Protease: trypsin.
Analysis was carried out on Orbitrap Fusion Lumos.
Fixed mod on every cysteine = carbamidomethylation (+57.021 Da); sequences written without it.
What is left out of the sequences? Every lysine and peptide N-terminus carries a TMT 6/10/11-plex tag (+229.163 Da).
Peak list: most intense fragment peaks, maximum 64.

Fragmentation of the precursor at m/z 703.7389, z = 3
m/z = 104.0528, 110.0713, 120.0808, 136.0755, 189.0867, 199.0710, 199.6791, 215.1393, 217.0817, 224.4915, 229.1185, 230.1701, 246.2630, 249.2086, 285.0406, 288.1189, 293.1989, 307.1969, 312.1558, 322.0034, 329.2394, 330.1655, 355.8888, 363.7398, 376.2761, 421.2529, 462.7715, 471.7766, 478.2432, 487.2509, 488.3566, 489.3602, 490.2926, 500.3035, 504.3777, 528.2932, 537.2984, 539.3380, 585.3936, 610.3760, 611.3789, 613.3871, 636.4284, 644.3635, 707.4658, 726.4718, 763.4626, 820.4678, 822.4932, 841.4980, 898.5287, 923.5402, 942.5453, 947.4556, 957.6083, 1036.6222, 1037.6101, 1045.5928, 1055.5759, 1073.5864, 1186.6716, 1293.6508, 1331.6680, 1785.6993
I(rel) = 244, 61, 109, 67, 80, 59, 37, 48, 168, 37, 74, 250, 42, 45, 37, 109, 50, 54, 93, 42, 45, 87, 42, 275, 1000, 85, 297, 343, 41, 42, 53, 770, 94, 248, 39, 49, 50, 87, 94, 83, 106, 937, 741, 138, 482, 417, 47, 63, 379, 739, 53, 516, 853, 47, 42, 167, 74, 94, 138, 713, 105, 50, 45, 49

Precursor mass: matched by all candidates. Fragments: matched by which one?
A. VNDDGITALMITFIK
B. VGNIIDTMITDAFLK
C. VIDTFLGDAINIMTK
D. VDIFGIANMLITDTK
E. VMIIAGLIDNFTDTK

Chosen: B (VGNIIDTMITDAFLK). The b and y ions that match come to 4 for A, 15 for B, 2 for C, 2 for D and 2 for E.

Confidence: near certain, 99%
Ion assignments:
M immonium	104.0528
F immonium	120.0808
int(DT-CO)	189.0867
int(DT-H2O)	199.0710
int(IT)	215.1393
int(DT)	217.0817
int(ID)	229.1185
tag ion	230.1701
int(TDA)	288.1189
int(IDT-H2O)	312.1558
b1	329.2394
int(IDT)	330.1655
y1	376.2761
y2	489.3602
b3	500.3035
a4	585.3936
b4	613.3871
y3	636.4284
y4	707.4658
b5	726.4718
y5	822.4932
b6	841.4980
y6	923.5402
b7	942.5453
y7	1036.6222
a8	1045.5928
b8-H2O	1055.5759
b8	1073.5864
b9	1186.6716